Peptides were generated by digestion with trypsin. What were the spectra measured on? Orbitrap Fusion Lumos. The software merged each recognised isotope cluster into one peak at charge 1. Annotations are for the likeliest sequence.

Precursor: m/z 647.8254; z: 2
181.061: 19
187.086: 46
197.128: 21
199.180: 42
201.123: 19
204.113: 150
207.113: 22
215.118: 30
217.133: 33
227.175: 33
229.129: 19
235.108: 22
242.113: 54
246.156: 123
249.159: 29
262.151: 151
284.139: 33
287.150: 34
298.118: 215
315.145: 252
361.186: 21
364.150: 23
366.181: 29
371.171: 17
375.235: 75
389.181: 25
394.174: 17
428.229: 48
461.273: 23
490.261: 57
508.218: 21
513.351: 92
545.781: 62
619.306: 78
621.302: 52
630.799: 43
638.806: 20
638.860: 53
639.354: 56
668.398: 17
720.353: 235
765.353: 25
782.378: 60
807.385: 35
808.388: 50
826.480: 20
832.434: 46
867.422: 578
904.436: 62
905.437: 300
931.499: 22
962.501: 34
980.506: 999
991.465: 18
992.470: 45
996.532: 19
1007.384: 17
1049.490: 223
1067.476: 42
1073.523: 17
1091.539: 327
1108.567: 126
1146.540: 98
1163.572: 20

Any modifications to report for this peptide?
No, none.

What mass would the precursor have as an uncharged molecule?
Using (m/z − 1.00728) × 2, the mass is 1293.636 Da.

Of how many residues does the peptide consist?
10 residues.

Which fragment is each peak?
y_3 +VTR 375.235; y_4 +D 490.261; y_5 +E 619.306; y_6 +T 720.353; y_7 +F 867.422; y_8 +L 980.506; y_9 +Q 1108.567; b_2 +WQ 315.145; b_3 +L 428.229; y_8-H2O 962.501; y_9-NH3 1091.539; y_9-H2O^2 545.781; b_2-NH3 298.118; a_2 287.150; VT internal 201.123

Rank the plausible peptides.
WQLFTEDVTR (confidence 99%)